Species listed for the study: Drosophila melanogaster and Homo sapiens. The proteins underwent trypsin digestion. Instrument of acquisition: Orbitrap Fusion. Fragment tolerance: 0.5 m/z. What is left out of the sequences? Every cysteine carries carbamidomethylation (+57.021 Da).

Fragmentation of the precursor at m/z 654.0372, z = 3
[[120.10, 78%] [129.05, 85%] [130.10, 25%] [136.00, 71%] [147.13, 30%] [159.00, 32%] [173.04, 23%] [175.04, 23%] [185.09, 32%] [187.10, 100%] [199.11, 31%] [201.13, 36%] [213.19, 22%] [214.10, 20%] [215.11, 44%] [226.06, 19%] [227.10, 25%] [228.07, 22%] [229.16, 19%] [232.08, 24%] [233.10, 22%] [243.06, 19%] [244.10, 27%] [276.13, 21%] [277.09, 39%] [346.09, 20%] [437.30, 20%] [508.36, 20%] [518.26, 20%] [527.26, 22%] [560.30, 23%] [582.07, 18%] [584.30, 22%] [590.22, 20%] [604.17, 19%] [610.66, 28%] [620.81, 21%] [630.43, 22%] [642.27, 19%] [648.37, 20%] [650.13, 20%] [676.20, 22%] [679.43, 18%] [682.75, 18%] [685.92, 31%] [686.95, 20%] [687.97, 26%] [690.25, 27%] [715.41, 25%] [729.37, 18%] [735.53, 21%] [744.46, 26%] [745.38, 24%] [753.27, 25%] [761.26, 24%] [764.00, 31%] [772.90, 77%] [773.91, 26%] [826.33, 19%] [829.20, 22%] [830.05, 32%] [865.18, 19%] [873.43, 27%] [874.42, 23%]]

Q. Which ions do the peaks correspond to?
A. y1-18 = 129.05; y15^2 = 772.90; y1 = 147.13; y14^2 = 744.46; y13^2 = 687.97; b3 = 232.08; y5 = 630.43; y2 = 276.13; parent-18^3 = 648.37; y17^2 = 865.18; y6 = 729.37

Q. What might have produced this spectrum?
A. SGSALGLGVEATSTVLKLEK
Probability: 99%

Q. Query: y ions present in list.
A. y1, y2, y5, y6, y13, y14, y15 and y17.

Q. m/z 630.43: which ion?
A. m/z 630.43 is due to y5, that is, the last 5 residues (LKLEK), charge 1+.

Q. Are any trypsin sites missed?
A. The missed-cleavage count is 1, with no cut after K17.